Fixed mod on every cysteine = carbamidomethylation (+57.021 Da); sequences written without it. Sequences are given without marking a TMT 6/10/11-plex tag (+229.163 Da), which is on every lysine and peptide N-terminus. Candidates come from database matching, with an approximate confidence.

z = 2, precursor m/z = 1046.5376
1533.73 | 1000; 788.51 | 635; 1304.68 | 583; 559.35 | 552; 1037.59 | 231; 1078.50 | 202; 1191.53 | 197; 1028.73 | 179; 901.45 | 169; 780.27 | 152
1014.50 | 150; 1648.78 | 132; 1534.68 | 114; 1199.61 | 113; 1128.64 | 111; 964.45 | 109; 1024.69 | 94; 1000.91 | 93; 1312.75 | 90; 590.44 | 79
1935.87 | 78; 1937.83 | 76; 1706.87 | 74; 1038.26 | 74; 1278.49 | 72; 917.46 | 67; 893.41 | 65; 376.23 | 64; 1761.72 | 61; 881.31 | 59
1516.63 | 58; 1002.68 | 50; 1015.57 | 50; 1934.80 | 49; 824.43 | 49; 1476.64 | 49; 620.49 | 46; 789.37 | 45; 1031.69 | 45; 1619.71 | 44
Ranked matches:
  TLDGGDIINALCFSPNR (0.99)
PTMs: only the fixed ones
Formula: C87[13C]4H147N24[15N]O29S
Theoretical neutral mass: 2091.0622 Da
Explained intensity: 83%
Bond coverage: 13 of 16
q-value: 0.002
Species: Homo sapiens
Neutral mass: 2091.061 Da
Termini: one end was not made by the enzyme
Peak labels:
1533.73 | 1000 <y14>; 788.51 | 635 <b6>; 1304.68 | 583 <y11>; 559.35 | 552 <b3>; 1037.59 | 231 <parent-H2O^2>; 1078.50 | 202 <y9>; 1191.53 | 197 <y10>; 1028.73 | 179 <n/a>; 901.45 | 169 <b7>; 780.27 | 152 <y6>
1014.50 | 150 <b8>; 1648.78 | 132 <y15>; 1534.68 | 114 <y14 isotope>; 1199.61 | 113 <b10>; 1128.64 | 111 <b9>; 964.45 | 109 <y8>; 1024.69 | 94 <n/a>; 1000.91 | 93 <n/a>; 1312.75 | 90 <b11>; 590.44 | 79 <n/a>
1935.87 | 78 <n/a>; 1937.83 | 76 <n/a>; 1706.87 | 74 <b14>; 1038.26 | 74 <n/a>; 1278.49 | 72 <n/a>; 917.46 | 67 <n/a>; 893.41 | 65 <y7>; 376.23 | 64 <n/a>; 1761.72 | 61 <y16>; 881.31 | 59 <y16^2>
1516.63 | 58 <y14-NH3>; 1002.68 | 50 <n/a>; 1015.57 | 50 <b8 isotope>; 1934.80 | 49 <n/a>; 824.43 | 49 <n/a>; 1476.64 | 49 <y13>; 620.49 | 46 <y5>; 789.37 | 45 <b6 isotope>; 1031.69 | 45 <n/a>; 1619.71 | 44 <b13>

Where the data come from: Organism: Homo sapiens. Experimental condition: fraction: 17. Enzyme: trypsin. The instrument in this experiment was Orbitrap Fusion Lumos; ions were fragmented by CID. Fragment tolerance: 0.5 m/z.